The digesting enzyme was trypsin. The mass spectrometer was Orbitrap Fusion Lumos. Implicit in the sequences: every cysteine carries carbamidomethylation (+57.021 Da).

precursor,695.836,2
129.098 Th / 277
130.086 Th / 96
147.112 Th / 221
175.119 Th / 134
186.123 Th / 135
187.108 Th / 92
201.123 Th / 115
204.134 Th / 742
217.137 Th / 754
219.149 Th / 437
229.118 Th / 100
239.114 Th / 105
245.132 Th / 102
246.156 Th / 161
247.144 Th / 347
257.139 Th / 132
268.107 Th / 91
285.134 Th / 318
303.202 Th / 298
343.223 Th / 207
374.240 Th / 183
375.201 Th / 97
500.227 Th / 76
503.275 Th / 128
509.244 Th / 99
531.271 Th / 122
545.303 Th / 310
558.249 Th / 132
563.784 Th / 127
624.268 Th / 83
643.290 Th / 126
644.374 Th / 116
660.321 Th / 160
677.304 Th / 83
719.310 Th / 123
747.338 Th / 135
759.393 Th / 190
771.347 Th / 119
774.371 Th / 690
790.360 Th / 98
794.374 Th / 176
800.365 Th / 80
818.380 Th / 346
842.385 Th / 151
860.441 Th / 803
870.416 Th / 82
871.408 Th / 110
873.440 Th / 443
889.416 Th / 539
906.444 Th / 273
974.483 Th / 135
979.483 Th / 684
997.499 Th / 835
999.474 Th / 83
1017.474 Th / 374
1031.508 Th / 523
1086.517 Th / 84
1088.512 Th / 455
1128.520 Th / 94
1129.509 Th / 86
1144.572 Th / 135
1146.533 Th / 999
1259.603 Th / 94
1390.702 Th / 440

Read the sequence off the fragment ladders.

A neutral mass of 1389.657 Da follows from the precursor at m/z 695.836 with charge 2+.

y series, C-terminal end first, starting from the mass of water plus a proton (19.018):
y1 175.119: +156.101 = R
y2 246.156: +71.037 = A
y3 375.201: +129.045 = E
y5 545.303: +170.102 = possibly A + V, or G + L/I (order not shown)
y6 660.321: +115.018 = D
y7 774.371: +114.050 = N
y8 873.440: +99.069 = V
y9 974.483: +101.043 = T
y10 1031.508: +57.025 = G
y11 1146.533: +115.025 = D
y12 1259.603: +113.070 = L/I
How far from the last y ion to MH+? 131.06 = M

Together the steps give MLDGTVND[170.102]EAR, with each open stretch written as its mass. L stands for leucine or isoleucine, which have the same mass.

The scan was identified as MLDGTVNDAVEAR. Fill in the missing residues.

The gap of 170.102 is AV, calculated 170.106.
Its calculated mass is 1389.656 Da, and the precursor gives 1389.657.

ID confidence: 99%
Explained peaks: 175.119 is y1, 217.137 is a2, 245.132 is b2, 246.156 is y2, 375.201 is y3, 545.303 is y5, 660.321 is y6, 774.371 is y7, 873.440 is y8, 974.483 is y9, 1031.508 is y10, 1128.520 is y11-H2O, 1129.509 is y11-NH3, 1146.533 is y11, 1259.603 is y12
Another precursor seems to contribute: VFFHTDAAQAVGK/2 at m/z 695.86, with 147.112 is y1, 204.134 is y2, 247.144 is b2, 303.202 is y3, 374.240 is y4, 531.271 is b4, 644.374 is y7, 759.393 is y8, 818.380 is b7, 860.441 is y9, 889.416 is b8, 997.499 is y10, 1017.474 is b9, 1088.512 is b10, 1144.572 is y11